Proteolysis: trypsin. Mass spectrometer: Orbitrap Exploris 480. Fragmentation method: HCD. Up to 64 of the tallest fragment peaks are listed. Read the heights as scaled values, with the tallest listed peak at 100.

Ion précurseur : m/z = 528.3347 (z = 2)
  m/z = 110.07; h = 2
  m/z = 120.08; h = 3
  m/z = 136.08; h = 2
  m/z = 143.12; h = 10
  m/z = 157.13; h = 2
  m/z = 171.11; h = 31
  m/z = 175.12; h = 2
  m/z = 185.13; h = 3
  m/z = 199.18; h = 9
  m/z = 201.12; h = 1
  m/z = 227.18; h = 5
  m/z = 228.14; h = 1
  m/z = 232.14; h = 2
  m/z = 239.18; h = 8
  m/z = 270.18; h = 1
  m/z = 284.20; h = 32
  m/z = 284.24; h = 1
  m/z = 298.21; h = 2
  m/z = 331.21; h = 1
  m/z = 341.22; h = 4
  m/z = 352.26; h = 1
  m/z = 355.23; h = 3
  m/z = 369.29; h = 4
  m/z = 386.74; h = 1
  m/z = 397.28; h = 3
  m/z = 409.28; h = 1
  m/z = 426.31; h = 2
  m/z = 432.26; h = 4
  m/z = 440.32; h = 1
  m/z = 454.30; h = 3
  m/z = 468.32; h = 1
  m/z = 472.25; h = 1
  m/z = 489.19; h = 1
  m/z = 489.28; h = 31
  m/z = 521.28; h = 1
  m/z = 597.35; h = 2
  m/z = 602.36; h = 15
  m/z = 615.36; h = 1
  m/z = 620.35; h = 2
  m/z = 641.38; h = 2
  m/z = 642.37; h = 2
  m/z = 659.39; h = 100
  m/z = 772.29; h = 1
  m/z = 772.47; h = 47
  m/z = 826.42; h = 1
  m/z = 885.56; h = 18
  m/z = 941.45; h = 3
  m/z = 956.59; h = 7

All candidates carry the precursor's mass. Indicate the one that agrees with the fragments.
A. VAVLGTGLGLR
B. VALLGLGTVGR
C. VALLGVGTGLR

B, peptide VALLGLGTVGR. Matched ions (b and y): 5 for A, 15 for B and 11 for C.

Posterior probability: 0.99
Matched peaks: a2 143.12, int(AL-CO) 157.13, b2 171.11, y1 175.12, int(AL) 185.13, int(LL-CO) 199.18, int(TV) 201.12, int(LL) 227.18, int(GLG) 228.14, y2 232.14, b3 284.20, int(ALL) 298.21, y3 331.21, int(LGLG) 341.22, int(ALLG) 355.23, a4 369.29, y8 2+ 386.74, b4 397.28, a5 426.31, y4 432.26, b5 454.30, y5-NH3 472.25, y5 489.28, y6 602.36, y7-H2O 641.38, y7 659.39, y8 772.47, y9 885.56, y10 956.59